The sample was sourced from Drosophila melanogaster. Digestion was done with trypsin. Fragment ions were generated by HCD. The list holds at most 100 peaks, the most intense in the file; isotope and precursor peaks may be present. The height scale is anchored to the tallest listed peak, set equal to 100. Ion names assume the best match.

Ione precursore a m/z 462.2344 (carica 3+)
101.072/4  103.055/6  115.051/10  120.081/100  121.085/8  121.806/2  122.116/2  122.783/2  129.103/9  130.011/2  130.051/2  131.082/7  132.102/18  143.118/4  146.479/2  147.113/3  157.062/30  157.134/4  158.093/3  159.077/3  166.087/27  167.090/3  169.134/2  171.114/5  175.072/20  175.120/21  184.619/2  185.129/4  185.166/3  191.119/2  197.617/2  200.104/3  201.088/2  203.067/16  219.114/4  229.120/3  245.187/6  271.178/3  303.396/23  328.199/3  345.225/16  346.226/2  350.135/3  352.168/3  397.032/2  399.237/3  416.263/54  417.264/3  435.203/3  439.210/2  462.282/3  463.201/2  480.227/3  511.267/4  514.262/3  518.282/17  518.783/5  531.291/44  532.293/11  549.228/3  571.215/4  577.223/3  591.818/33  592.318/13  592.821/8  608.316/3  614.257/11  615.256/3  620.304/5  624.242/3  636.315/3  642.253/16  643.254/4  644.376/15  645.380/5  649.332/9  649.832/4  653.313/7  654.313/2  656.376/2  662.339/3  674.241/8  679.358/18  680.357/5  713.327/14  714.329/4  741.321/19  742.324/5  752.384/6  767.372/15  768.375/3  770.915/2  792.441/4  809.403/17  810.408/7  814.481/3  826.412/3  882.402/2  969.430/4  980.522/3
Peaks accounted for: none
Interpretation: no reliable match
Observed mass: 1383.681 Da